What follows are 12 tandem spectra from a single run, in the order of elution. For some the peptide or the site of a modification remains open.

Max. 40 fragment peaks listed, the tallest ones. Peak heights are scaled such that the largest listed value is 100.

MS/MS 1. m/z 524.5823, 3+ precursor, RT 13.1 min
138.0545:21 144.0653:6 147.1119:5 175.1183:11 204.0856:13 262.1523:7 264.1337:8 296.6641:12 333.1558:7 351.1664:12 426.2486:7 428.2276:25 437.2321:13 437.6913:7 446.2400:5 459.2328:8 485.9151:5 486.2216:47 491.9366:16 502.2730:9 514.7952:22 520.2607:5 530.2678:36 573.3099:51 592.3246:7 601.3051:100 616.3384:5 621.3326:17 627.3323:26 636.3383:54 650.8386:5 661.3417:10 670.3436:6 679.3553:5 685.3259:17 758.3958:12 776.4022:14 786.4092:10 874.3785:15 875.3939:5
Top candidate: RGSSAAAPPSS(+79.97)PPPGR (near certain, 98%)
Fragment annotation: 175.1183 y1, 262.1523 y5^2+, 296.6641 y6-H3PO4^2+, 426.2486 y4, 437.2321 y9-H3PO4^2+, 437.6913 y8^2+, 459.2328 b5, 486.2216 y9^2+, 502.2730 a6, 530.2678 b6, 573.3099 a7, 592.3246 y6-H3PO4, 601.3051 b7, 679.3553 y7-H3PO4, 776.4022 y8-H3PO4, 874.3785 y8

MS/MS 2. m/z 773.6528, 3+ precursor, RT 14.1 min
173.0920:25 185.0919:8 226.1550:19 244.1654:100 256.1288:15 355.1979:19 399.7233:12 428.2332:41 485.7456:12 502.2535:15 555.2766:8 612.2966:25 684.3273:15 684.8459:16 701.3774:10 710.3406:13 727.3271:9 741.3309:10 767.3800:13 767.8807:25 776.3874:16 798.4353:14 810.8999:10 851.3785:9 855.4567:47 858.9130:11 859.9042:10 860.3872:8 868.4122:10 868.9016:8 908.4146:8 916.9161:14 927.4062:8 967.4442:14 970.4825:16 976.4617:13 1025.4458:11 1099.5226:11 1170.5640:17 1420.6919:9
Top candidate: ATTDNS(+79.97)PS(+79.97)SKAEDGPAKEEPK (toss-up, 55%); ATTDNS(+79.97)PSS(+79.97)KAEDGPAKEEPK (toss-up, 40%)
Fragment annotation for the first candidate: 173.0920 b2, 226.1550 y2-H2O, 244.1654 y2, 256.1288 b3-H2O, 355.1979 y3-H2O, 399.7233 y7^2+, 428.2332 y8^2+, 485.7456 y9^2+, 502.2535 y4, 555.2766 int(PAKEE), 701.3774 y6, 776.3874 y15-H3PO4^2+, 798.4353 y7, 855.4567 y8, 970.4825 y9, 1099.5226 y10, 1170.5640 y11

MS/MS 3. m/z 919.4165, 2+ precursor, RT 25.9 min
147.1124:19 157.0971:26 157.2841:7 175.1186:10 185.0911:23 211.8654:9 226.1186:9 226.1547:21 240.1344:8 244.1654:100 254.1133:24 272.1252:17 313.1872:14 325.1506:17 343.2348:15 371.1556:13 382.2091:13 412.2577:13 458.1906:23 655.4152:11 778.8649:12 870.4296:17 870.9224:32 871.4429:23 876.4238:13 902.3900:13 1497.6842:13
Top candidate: SPSADQSLDDS(+79.97)PSKVPK (likely, 80%); SPSADQS(+79.97)LDDSPSKVPK (long shot, 10%)
Fragment annotation for the first candidate: 147.1124 y1, 157.0971 a2, 185.0911 b2, 226.1547 y2-H2O, 244.1654 y2, 254.1133 b3-H2O, 272.1252 b3, 313.1872 int(PSK), 325.1506 b4-H2O, 343.2348 y3, 371.1556 int(PSAD), 412.2577 int(PSKV), 458.1906 b5, 655.4152 y6, 870.4296 precursor-H3PO4^2+

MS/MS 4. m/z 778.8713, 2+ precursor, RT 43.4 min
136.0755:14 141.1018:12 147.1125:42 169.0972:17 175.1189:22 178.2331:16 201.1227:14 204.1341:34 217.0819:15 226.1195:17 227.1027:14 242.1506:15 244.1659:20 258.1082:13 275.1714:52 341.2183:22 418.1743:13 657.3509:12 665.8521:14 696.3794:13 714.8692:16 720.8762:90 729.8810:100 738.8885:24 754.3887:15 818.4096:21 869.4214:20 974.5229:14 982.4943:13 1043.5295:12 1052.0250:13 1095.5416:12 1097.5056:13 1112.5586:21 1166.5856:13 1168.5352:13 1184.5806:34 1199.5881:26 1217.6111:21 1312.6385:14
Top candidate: GALSSS(+79.97)LRDLSDAGK (likely, 80%); GALSS(+79.97)SLRDLSDAGK (long shot, 10%); GALS(+79.97)SSLRDLSDAGK (long shot, 5%)
Fragment annotation for the first candidate: 147.1125 y1, 204.1341 y2, 242.1506 b3, 275.1714 y3, 665.8521 y13-H3PO4^2+, 729.8810 precursor-H3PO4^2+, 974.5229 y9, 1184.5806 b12-H3PO4, 1217.6111 y12-H3PO4, 1312.6385 b14-H3PO4

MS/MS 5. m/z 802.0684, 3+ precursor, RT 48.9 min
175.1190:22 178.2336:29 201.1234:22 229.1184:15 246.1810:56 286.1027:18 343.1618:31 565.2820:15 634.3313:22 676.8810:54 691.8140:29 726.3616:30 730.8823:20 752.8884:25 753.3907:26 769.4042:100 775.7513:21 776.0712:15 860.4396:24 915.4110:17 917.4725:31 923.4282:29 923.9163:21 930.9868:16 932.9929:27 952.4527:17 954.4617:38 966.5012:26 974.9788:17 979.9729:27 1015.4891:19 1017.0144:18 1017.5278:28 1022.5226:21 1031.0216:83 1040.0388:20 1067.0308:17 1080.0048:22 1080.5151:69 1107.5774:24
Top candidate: LDNVGETRS(+79.97)PQDRSPILAEVK (likely, 80%)
Fragment annotation: 201.1234 a2, 229.1184 b2, 246.1810 y2, 343.1618 b3, 676.8810 y12^2+, 769.4042 precursor-H3PO4^3+, 923.4282 b16^2+, 930.9868 b17-H3PO4^2+, 932.9929 y17-H3PO4^2+, 954.4617 b9-H3PO4, 966.5012 b18-H3PO4^2+, 979.9729 b17^2+, 1015.4891 b18^2+, 1022.5226 y18-H2O^2+, 1031.0216 b19-H3PO4^2+, 1080.0048 b19^2+

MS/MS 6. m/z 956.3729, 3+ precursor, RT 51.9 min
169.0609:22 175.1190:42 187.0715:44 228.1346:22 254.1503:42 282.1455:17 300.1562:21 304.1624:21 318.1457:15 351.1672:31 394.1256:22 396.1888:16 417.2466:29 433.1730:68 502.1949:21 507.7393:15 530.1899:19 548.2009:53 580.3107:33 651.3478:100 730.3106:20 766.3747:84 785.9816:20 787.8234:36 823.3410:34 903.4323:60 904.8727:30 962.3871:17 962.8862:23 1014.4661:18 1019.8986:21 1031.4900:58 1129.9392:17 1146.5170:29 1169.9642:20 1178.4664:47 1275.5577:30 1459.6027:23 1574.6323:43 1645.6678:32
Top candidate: EGINPGYDDYADS(+79.97)DEDQHDAYLER (near certain, 99%)
Fragment annotation: 169.0609 b2-H2O, 175.1190 y1, 187.0715 b2, 228.1346 int(IN), 282.1455 b3-H2O, 300.1562 b3, 304.1624 y2, 318.1457 int(PGY), 394.1256 int(YDD), 396.1888 b4-H2O, 417.2466 y3, 433.1730 int(PGYD), 507.7393 y8-NH3^2+, 548.2009 int(PGYDD), 580.3107 y4, 651.3478 y5, 730.3106 y12-H3PO4^2+, 766.3747 y6, 787.8234 y13-H3PO4^2+, 823.3410 y14-H3PO4^2+, 903.4323 y7, 904.8727 y15-H3PO4^2+, 962.3871 y16-H3PO4^2+, 962.8862 y16-H3PO4^2+ iso1, 1014.4661 y8-NH3, 1019.8986 y17-H3PO4^2+, 1031.4900 y8, 1129.9392 y19-H3PO4^2+, 1146.5170 y9, 1178.4664 b11-NH3, 1275.5577 y10, 1459.6027 y12-H3PO4, 1574.6323 y13-H3PO4, 1645.6678 y14-H3PO4

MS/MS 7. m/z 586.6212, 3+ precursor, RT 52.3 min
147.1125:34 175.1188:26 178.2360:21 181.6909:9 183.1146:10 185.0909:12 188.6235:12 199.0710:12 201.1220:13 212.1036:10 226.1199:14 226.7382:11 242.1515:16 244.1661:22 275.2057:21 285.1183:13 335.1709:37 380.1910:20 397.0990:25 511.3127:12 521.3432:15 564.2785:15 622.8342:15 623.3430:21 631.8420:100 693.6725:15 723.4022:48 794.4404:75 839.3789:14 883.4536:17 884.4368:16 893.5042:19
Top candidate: QSS(+79.97)LPGTGGVASDFVKK (likely, 75%); QS(+79.97)SLPGTGGVASDFVKK (long shot, 20%); QSSLPGT(+79.97)GGVASDFVKK (long shot, 5%)
Fragment annotation for the first candidate: 147.1125 y1, 199.0710 b2-NH3, 275.2057 y2, 285.1183 b3-H3PO4, 521.3432 y4, 622.8342 y13-H2O^2+, 631.8420 y13^2+, 723.4022 y6, 794.4404 y7, 893.5042 y8

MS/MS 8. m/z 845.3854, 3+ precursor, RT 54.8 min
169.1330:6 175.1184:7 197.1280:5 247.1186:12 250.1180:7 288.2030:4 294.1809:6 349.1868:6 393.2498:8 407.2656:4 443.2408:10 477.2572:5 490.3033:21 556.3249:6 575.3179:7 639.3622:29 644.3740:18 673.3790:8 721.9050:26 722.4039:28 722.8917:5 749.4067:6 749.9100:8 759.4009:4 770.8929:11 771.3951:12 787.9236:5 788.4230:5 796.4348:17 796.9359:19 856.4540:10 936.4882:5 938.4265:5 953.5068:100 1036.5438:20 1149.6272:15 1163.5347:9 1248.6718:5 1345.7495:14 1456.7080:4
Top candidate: DPTLC(+57.02)QHKPLT(+79.97)PQGDDFSELR (very likely, 85%)
Fragment annotation: 175.1184 y1, 288.2030 y2, 938.4265 y8, 1163.5347 y10, 1456.7080 y13-H3PO4

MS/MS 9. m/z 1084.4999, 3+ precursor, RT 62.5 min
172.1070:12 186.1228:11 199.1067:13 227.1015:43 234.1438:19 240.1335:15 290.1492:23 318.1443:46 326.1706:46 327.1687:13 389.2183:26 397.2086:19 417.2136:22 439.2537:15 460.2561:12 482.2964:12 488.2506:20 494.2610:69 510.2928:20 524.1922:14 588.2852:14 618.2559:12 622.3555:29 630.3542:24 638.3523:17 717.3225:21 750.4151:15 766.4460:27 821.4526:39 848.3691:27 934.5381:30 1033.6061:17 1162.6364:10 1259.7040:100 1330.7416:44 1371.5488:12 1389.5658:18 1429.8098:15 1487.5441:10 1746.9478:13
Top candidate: MEGKGDVMSTAC(+57.02)GT(+79.97)PGYVAPEVLAQKPYSK (toss-up, 45%); MEGKGDVMS(+79.97)TAC(+57.02)GTPGYVAPEVLAQKPYSK (long shot, 30%); MEGKGDVMST(+79.97)AC(+57.02)GTPGYVAPEVLAQKPYSK (long shot, 25%)
Fragment annotation for the first candidate: 186.1228 int(GK), 199.1067 y3^2+, 227.1015 int(PE), 234.1438 y2, 318.1443 int(PGY), 326.1706 int(PEV), 389.2183 int(KPY), 397.2086 y3, 417.2136 int(PGYV), 439.2537 int(PEVL), 488.2506 int(PGYVA), 494.2610 y4, 510.2928 int(PEVLA), 618.2559 b6, 622.3555 y5, 630.3542 y11^2+, 638.3523 int(PEVLAQ), 717.3225 b7, 750.4151 y6, 821.4526 y7, 848.3691 b8, 934.5381 y8, 1033.6061 y9, 1162.6364 y10, 1259.7040 y11, 1330.7416 y12, 1429.8098 y13, 1487.5441 b14-H2O, 1746.9478 y16

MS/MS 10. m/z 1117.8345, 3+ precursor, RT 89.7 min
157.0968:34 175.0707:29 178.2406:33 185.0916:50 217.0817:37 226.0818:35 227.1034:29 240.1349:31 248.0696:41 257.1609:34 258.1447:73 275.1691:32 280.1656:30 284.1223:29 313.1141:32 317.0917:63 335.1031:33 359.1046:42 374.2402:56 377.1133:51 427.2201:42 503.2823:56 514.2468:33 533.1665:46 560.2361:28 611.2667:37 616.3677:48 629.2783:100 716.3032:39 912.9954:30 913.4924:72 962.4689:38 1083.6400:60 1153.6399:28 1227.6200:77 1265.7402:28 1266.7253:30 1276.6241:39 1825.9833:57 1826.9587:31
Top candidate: SSC(+57.02)SEYSPSIESDPEGFEIS(+79.97)PEKIIEVQK (very likely, 90%)
Fragment annotation: 175.0707 b2, 257.1609 y2-H2O, 258.1447 y2-NH3, 275.1691 y2, 284.1223 int(PEG), 317.0917 b3-H2O, 335.1031 b3, 359.1046 int(C(+57.02)SE-H2O), 374.2402 y3, 377.1133 int(C(+57.02)SE), 427.2201 int(PSIE), 503.2823 y4, 514.2468 int(PSIES), 533.1665 b5-H2O, 560.2361 int(PEGFE), 616.3677 y5, 629.2783 int(PSIESD), 912.9954 y16-H3PO4^2+, 1083.6400 y9, 1265.7402 y11-H3PO4

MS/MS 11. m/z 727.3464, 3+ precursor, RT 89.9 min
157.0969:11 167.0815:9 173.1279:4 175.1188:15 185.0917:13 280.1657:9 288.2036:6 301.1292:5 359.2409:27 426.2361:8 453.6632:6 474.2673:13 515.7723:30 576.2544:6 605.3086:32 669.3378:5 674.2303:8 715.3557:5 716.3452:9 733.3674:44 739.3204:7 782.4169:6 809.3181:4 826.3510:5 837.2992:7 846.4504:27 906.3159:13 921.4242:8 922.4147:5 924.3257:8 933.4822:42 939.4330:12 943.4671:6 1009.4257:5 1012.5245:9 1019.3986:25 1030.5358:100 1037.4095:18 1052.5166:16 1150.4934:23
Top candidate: SNS(+79.97)PAHYSLLPSLQMDALR (very likely, 95%)
Fragment annotation: 157.0969 int(PS-CO), 167.0815 int(PS-H2O), 175.1188 y1, 185.0917 int(PS), 288.2036 y2, 301.1292 int(HY), 359.2409 y3, 426.2361 int(PSLQ), 453.6632 b8-H2O^2+, 474.2673 y4, 515.7723 y9^2+, 576.2544 b6-H3PO4, 605.3086 y5, 669.3378 int(PAHYSL), 674.2303 b6, 715.3557 y6-H2O, 716.3452 y6-NH3, 733.3674 y6, 739.3204 b7-H3PO4, 826.3510 b8-H3PO4, 837.2992 b7, 846.4504 y7, 906.3159 b8-H2O, 924.3257 b8, 933.4822 y8, 939.4330 b9-H3PO4, 1012.5245 y9-H2O, 1019.3986 b9-H2O, 1030.5358 y9, 1037.4095 b9, 1052.5166 b10-H3PO4, 1150.4934 b10

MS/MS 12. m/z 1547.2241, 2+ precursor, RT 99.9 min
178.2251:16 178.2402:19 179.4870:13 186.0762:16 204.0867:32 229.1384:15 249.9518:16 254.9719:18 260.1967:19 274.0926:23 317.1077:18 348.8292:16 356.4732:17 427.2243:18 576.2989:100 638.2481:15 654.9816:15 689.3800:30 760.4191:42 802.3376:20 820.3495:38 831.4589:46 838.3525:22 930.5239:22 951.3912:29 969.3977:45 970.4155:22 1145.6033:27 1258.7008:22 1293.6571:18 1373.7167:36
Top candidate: S(+79.97)YSSSSGSLMPSLENLDLSQVAAISNDLK (long shot, 20%); SYSSS(+79.97)SGSLMPSLENLDLSQVAAISNDLK (long shot, 15%); SYSSSS(+79.97)GSLMPSLENLDLSQVAAISNDLK (long shot, 15%); SYSS(+79.97)SSGSLMPSLENLDLSQVAAISNDLK (long shot, 15%)
Fragment annotation for the first candidate: 260.1967 y2, 317.1077 int(SND), 576.2989 y5, 638.2481 b7-H3PO4, 689.3800 y6, 760.4191 y7, 831.4589 y8, 838.3525 b9-H3PO4, 930.5239 y9, 969.3977 b10-H3PO4, 1145.6033 y11, 1258.7008 y12, 1373.7167 y13

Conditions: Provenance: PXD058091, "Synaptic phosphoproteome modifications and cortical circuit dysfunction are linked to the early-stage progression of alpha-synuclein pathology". This one is from Mus musculus. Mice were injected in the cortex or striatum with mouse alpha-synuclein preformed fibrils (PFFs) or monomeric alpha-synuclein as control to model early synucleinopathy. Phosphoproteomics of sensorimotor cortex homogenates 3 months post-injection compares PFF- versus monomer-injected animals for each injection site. Sample conditions: strain: C57; material: sensorimotor cortex homogenate; treatment: alpha-synuclein preformed fibrils; time: 3 months post-injection; extract: phosphopeptide enrichment (PolyMAC). The digest was prepared with trypsin. Instrument: Orbitrap Fusion Lumos (fragmentation by HCD).